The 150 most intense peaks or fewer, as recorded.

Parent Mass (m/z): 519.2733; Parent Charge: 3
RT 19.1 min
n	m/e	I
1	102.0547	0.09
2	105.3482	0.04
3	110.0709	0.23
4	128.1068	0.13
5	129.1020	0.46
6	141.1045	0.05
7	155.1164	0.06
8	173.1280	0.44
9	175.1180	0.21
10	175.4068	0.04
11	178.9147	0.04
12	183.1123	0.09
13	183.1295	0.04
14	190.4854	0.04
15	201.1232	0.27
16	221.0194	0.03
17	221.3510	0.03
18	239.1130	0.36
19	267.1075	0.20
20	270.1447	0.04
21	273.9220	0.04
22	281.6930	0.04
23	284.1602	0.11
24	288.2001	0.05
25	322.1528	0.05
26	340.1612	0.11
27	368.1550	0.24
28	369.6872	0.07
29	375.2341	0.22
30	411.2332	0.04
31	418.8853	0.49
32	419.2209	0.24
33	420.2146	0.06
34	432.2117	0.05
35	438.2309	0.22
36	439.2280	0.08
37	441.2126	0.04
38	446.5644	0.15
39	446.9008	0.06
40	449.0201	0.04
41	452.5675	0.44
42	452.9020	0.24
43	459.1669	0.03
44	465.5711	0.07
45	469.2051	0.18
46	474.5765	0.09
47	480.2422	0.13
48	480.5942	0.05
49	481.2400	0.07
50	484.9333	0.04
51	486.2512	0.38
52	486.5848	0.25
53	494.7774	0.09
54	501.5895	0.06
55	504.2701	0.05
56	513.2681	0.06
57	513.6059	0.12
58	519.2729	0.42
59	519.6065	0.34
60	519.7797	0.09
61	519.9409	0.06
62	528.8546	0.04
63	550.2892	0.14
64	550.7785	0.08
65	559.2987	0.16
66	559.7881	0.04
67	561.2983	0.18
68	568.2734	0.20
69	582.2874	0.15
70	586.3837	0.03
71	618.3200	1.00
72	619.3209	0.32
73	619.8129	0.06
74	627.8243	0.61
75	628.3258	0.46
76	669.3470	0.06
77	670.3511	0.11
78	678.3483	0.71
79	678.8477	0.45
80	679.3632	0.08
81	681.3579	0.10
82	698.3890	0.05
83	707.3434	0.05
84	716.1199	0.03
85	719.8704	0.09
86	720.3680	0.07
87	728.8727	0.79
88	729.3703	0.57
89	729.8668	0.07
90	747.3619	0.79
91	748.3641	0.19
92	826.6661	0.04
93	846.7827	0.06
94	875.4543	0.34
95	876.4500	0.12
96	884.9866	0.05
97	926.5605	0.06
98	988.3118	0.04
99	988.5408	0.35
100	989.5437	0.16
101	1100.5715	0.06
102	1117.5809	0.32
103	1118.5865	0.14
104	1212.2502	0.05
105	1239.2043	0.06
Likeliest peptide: VTTHELKEGGESIR
Conf.: near certain
Modifications: none
Matched intensity: 83%
Backbone bonds with an ion: 13 of 13
From protein: NEDD4-like E3 ubiquitin-protein ligase WWP2 (WWP2, O00308)
Stretches of unproven order: none
Peaks accounted for: y6 = 618.32, y13++ = 728.87, y7 = 747.36, y12++ = 678.35, y11++ = 627.82, y13++ 13C = 729.37, y11+++ = 418.89, y11++ 13C = 628.33, y12++ 13C = 678.85, y12+++ = 452.57, a2 = 173.13, precursor+++ = 519.27, y13+++ = 486.25, TH internal = 239.11, y9 = 988.54, precursor+++ 13C = 519.61, y8 = 875.45, y10 = 1117.58, y6 13C = 619.32, b2 = 201.12, y13+++ 13C = 486.58, y11+++ 13C = 419.22, THE internal = 368.16, y12+++ 13C = 452.90, imm(H) = 110.07, y3 = 375.23, y8++ = 438.23, y1 = 175.12, HE internal = 267.11, b5 = 568.27, y7 13C = 748.36, TTHE internal = 469.21, y5 = 561.30, y9 13C = 989.54, y10++ = 559.30, b11-H2O++ = 582.29, y10 13C = 1118.59, y10-H2O++ = 550.29, y8 13C = 876.45, TTH internal = 340.16, b3-H2O = 284.16, b6 = 681.36, imm(E) = 102.05, y9++ = 494.78, y13-H2O++ = 719.87, b2-H2O = 183.11, y10-NH3++ = 550.78, b4 = 439.23, THEL internal = 481.24, y13++ 13C2 = 729.87, y13-H2O++ 13C = 720.37, precursor-H2O+++ = 513.27, y10-NH3 = 1100.57, precursor+++ 13C2 = 519.94, y12-H2O++ = 669.35, y4 = 504.27, y2 = 288.20, TTH-H2O internal = 322.15, a4 = 411.23

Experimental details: This one is from Homo sapiens. Proteolysis was carried out with trypsin. Fragmentation method: HCD.